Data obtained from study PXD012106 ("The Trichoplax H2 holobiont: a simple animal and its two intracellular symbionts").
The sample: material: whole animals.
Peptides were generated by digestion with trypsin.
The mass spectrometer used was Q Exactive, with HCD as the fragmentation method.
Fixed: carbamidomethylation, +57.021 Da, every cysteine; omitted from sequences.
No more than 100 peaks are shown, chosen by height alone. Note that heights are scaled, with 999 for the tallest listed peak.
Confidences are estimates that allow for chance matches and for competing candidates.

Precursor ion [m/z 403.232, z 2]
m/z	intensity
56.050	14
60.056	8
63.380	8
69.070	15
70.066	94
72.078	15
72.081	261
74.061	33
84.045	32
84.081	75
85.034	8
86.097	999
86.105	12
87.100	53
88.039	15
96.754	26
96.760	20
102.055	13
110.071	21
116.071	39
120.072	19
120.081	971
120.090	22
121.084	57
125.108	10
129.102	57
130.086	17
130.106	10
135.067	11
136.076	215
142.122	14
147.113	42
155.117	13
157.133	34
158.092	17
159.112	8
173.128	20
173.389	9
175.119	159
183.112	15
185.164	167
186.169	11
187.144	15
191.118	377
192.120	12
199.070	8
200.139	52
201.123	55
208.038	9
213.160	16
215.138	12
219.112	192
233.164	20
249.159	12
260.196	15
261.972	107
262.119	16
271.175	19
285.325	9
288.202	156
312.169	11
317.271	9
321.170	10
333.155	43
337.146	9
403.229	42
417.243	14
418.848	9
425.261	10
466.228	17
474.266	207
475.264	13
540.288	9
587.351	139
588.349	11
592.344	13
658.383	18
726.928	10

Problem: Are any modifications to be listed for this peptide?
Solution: Nope.

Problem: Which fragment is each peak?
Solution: 175.119 (y1 +R); 288.202 (y2 +L); 417.243 (y3 +E); 474.266 (y4 +G); 587.351 (y5 +I); 658.383 (y6 +A); 219.112 (b2 +FA); 158.092 (y1-NH3); 271.175 (y2-NH3); 191.118 (a2); 403.229 (parent++); 84.045 (immonium E-H2O); 86.097 (immonium L/I); 102.055 (immonium E); 120.081 (immonium F); 87.100 (immonium L/I 13C); 121.084 (immonium F 13C); 192.120 (a2 13C); 588.349 (y5 13C)

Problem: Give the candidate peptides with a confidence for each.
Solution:
1. FAIGELR - almost certain

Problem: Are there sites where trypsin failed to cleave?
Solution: Missed sites: 0.

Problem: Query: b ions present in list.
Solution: b2.